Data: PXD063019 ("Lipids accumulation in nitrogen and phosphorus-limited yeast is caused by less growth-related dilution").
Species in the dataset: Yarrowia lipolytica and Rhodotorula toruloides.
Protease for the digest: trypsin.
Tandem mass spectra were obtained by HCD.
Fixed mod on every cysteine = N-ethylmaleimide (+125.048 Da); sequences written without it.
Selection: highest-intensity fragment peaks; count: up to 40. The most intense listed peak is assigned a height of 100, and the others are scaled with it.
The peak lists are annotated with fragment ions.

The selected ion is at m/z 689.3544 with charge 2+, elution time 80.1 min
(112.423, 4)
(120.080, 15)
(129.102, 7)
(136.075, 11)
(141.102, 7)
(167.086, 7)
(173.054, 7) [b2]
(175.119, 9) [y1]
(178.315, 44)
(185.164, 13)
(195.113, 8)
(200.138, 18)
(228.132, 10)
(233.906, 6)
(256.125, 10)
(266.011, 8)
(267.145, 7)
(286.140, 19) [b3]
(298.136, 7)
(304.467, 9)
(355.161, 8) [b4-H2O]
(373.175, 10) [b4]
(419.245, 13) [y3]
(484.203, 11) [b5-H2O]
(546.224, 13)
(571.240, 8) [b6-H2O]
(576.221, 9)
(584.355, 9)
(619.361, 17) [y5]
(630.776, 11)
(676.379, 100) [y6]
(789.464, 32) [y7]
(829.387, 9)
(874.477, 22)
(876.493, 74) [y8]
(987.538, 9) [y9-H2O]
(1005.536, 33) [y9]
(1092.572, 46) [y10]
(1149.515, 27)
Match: GDLSESLGSLMLR (firm, 99%)
Mods: none | Formula: C57H100N16O21S | Error: -2.0 ppm | Intensity explained: 57% | Backbone bonds with an ion: 9 of 12 | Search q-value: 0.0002 | Order taken from the database: G1-D2, S9-L10, M11-L12